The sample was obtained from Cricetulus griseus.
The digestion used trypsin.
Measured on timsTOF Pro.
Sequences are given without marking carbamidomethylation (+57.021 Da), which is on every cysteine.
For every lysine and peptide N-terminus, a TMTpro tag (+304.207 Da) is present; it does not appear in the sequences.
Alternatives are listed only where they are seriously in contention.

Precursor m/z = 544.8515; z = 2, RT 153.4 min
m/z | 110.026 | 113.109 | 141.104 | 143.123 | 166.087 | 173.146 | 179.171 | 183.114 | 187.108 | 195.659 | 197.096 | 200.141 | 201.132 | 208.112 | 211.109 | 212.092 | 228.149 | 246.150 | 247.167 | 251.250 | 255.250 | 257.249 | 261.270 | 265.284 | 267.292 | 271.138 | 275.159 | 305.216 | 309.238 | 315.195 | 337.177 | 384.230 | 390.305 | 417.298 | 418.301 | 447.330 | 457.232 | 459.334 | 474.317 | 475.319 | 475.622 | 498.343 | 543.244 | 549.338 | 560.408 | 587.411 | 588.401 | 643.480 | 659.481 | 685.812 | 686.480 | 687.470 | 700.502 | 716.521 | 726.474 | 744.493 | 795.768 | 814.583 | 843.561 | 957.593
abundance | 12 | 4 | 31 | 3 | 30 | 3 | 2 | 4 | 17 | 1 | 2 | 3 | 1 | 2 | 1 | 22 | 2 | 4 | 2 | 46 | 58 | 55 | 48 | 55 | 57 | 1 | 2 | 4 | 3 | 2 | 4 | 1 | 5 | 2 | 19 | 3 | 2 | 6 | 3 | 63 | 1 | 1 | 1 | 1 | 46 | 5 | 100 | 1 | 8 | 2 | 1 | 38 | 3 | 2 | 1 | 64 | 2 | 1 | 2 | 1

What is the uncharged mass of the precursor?
The expression (m/z − 1.00728) × 2 evaluates to 1087.688 Da.

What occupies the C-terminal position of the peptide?
Leucine or isoleucine, i.e. L/I.

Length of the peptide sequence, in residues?
Residue count: 8.

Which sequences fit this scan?
1) LGLVGVNL - 98%

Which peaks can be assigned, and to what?
588.401 b3
744.493 b5
475.319 b2
560.408 a3
687.470 b4
418.301 b1
659.481 a4
390.305 a1
305.216 whole tag
843.561 b6
957.593 b7
271.138 internal GVN
726.474 b5-H2O

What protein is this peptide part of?
ATP-citrate synthase (Acly, A0A9J7GE25), residues 69 to 76; it is shared, with other genes numbering 5.

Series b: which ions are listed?
b1, b2, b3, b4, b5, b6 and b7.

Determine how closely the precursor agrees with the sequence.
The calculated m/z comes out at 544.8536, for an error of -3.8 ppm.